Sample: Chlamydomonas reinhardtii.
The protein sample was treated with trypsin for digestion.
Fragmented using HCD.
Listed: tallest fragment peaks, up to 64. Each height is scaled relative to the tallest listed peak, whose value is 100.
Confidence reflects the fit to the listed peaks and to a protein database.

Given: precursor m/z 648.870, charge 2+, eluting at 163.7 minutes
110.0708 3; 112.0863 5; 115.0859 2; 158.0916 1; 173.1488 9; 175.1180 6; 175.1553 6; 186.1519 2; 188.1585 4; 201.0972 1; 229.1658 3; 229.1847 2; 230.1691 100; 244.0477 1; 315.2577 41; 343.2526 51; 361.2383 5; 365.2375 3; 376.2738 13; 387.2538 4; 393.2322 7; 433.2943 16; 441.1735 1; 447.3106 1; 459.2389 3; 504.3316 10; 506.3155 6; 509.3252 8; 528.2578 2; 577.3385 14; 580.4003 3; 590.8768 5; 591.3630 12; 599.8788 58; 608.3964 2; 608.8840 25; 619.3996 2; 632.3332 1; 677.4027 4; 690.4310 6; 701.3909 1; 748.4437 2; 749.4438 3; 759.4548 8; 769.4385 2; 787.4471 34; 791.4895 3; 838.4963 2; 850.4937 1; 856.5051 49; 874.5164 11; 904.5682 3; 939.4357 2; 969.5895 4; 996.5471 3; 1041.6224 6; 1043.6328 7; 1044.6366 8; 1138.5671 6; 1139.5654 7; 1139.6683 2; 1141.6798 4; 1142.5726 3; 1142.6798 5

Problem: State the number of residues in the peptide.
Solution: Residues: 8.

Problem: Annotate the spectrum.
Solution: 376.2738 y1 +K[+229.1629]; 433.2943 y2 +G; 504.3316 y3 +A; 591.3630 y4 +S; 690.4310 y5 +V; 343.2526 b1 +[+229.1629]-L; 759.4548 y6-H3PO4; 856.5051 y7-H3PO4; 509.3252 b3-H3PO4; 608.3964 b4-H3PO4; 315.2577 a1; 599.8788 precursor-H3PO4 2+; 230.1691 whole tag

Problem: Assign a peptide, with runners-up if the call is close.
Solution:
  [+229.1629]-LPS[+79.9663]VSAGK[+229.1629] [99%]

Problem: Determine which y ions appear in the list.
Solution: y1, y2, y3, y4 and y5.